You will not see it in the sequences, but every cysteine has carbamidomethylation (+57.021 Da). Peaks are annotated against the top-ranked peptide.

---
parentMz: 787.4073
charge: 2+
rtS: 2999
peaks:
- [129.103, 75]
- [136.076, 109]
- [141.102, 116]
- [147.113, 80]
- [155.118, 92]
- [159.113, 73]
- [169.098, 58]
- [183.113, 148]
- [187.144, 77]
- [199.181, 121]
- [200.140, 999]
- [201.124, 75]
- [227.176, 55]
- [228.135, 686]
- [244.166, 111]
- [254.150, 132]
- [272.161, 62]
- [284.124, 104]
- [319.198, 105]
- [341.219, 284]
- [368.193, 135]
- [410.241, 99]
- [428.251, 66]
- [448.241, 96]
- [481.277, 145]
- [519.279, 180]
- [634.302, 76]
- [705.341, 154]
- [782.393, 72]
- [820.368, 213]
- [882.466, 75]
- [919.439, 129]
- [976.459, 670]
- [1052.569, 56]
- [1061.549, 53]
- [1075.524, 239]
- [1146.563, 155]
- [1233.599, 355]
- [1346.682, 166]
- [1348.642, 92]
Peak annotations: y1-H2O (129.103); y1 (147.113); int IL-CO (199.181); a2 (200.140); y2-NH3 (201.124); int IL (227.176); b2 (228.135); int LSA-H2O (254.150); int LSA (272.161); y3 (319.198); b3 (341.219); b4-H2O (410.241); b4 (428.251); y4 (448.241); b5-H2O (481.277); y5 (519.279); y6 (634.302); y7 (705.341); y8 (820.368); y9 (919.439); y10 (976.459); y11 (1075.524); y12 (1146.563); y13 (1233.599); y14 (1346.682)
Proposed sequence: NILSAVGVDADAETAK
Estimated confidence: near certain, 99%
Lower-ranked matches: nothing close
Chemical formula: C66H112N18O26; Calculated monoisotopic mass: 1572.7995 Da; Error: +0.3 ppm; Cleavages seen: 13 of 15; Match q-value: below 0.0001; Order taken from the database: N1-I2, T14-A15

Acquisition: enzyme=trypsin. Dissociation method: HCD.